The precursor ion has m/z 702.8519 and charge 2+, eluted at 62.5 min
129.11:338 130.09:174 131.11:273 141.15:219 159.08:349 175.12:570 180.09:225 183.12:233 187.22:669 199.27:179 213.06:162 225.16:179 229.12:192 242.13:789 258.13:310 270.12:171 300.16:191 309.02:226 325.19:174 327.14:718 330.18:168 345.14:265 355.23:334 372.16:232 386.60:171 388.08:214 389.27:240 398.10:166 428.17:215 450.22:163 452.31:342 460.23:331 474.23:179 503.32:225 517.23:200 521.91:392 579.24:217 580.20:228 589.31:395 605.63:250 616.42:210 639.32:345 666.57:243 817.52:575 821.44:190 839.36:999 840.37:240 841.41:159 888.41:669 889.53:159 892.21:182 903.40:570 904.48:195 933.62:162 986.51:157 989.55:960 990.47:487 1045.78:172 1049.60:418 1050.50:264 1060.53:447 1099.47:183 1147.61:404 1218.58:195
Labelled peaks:
- y1+, 175.12
- y3+, 389.27
- y4+, 460.23
- y5+, 589.31
- y7+, 817.52
- y8+, 888.41
- y9+, 989.55
- y10+, 1060.53
- y11+, 1147.61
- y12+, 1218.58
- b2+, 187.22
- b3+, 258.13
- b4+, 345.14
- b6+, 517.23
- y3-NH3+, 372.16
- b4-H2O+, 327.14
- b5-H2O+, 398.10
- a2+, 159.08
- y8+ 13C, 889.53
- y9+ 13C, 990.47
Ranking: {"ADASATADIEALTR": "secure, 99%"}
Molecular formula: C57H97N17O24
Calculated monoisotopic mass: 1403.6892 Da
Share of listed intensity explained: 42%
Cleavages seen: 10 of 13
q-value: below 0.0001
Protein match: Short-chain dehydrogenase/reductase SDR (MSMEI_1718, I7F9D7)
Observed mass: 1403.689 Da

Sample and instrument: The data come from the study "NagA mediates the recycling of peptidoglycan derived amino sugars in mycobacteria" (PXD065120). The specimen is from Mycolicibacterium smegmatis. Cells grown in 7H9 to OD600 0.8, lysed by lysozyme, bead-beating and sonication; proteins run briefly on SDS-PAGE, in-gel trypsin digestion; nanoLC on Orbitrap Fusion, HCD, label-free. Experimental condition: material: whole cells; medium: Middlebrook 7H9; time: mid-exponential phase (OD600 0.8); genotype: nagA deletion mutant. Digestion was done with trypsin. Acquisition instrument: Orbitrap Fusion. Fragment masses are of low resolution, good to about 0.5 m/z.